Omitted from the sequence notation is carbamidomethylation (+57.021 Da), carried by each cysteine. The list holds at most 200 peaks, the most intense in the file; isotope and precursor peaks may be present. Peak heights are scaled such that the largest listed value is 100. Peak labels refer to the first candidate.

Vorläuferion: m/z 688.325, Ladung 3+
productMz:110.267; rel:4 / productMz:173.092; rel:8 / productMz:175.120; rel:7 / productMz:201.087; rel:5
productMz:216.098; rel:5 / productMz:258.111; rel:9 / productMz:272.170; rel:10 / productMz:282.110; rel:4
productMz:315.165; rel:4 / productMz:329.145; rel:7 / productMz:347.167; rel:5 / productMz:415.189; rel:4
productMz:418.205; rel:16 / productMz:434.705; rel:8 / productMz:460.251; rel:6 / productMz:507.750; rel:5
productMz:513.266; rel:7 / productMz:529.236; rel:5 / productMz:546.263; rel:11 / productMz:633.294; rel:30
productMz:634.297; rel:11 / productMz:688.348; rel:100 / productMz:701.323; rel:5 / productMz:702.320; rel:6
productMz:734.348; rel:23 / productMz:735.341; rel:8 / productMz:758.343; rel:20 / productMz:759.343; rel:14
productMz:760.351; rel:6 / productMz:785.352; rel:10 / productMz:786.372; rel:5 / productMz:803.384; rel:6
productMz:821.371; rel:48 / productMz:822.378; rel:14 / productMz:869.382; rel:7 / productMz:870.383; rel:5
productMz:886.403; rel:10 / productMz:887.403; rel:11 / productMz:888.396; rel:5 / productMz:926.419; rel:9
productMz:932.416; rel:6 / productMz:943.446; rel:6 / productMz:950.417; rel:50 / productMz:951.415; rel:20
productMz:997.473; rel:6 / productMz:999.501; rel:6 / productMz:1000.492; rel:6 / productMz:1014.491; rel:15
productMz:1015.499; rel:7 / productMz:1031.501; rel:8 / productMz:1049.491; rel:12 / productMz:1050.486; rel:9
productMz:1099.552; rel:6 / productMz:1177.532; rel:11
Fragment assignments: 175.12 (y1); 347.17 (y3); 418.21 (y4); 546.26 (y5); 633.29 (y6); 734.35 (y7); 821.37 (y8); 950.42 (y9); 1049.49 (y10); 1177.53 (y12); 201.09 (b2); 258.11 (b3); 329.15 (b4); 513.27 (b6); 943.45 (b11); 1014.49 (b12); 529.24 (y5-NH3); 932.42 (y9-H2O); 926.42 (b11-NH3); 173.09 (a2); 216.10 (int. SQ); 315.17 (int. LSN); 634.30 (y6 13C); 822.38 (y8 13C); 951.42 (y9 13C); 1015.50 (b12 13C); 1050.49 (y10 13C)
Best match: AEGAALSNATGAVESTSQAGDR, 99%
Modified residues: none
Chemical formula: C81H135N27O36
Intensity explained: 55%
Source protein: Protein kinase C and casein kinase substrate in neurons protein 1 (Pacsin1, Q9Z0W5)
Residues: 320-341
Neutral mass: 2061.953 Da

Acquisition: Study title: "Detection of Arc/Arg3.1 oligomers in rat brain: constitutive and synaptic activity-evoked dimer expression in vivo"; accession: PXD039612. Sampled organism(s): Rattus norvegicus. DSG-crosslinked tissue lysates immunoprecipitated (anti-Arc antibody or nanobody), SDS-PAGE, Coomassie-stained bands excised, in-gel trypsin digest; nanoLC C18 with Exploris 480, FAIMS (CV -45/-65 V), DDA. Enzyme used for proteolysis: trypsin. The spectra come from Orbitrap Exploris 480, and fragmentation was by HCD.